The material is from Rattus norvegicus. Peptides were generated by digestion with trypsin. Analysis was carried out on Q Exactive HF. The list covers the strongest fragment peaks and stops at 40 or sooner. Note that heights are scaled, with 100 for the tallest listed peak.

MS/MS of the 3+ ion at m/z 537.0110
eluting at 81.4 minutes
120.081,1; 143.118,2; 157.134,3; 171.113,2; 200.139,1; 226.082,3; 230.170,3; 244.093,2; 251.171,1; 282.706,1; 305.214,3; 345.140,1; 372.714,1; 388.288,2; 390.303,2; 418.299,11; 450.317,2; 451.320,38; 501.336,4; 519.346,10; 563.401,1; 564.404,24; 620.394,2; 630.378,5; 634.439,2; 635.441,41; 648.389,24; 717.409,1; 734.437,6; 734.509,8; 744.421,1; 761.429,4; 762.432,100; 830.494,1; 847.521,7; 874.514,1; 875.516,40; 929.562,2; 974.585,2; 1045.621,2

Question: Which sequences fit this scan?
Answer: (+304.21)-LTENLVALK(+304.21)
Certainty: confident

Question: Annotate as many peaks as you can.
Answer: 143.118 -> internal VA-CO, 171.113 -> internal VA, 226.082 -> internal EN-H2O, 244.093 -> internal EN, 282.706 -> y2++, 305.214 -> intact tag, 345.140 -> internal TEN, 390.303 -> a1, 418.299 -> b1, 451.320 -> y1, 501.336 -> b2-H2O, 519.346 -> b2, 564.404 -> y2, 620.394 -> a3, 630.378 -> b3-H2O, 635.441 -> y3, 648.389 -> b3, 734.437 -> a4, 734.509 -> y4, 744.421 -> b4-H2O, 762.432 -> b4, 847.521 -> a5, 875.516 -> b5, 974.585 -> b6, 1045.621 -> b7

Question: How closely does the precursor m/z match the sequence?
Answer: The theoretical value, m/z 537.0109, yields a relative error of +0.3 ppm.

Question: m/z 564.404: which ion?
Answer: The m/z 564.404 peak is y2, meaning the last 2 residues (LK), charge 1+.

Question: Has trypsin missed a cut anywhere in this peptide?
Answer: No missed cleavages.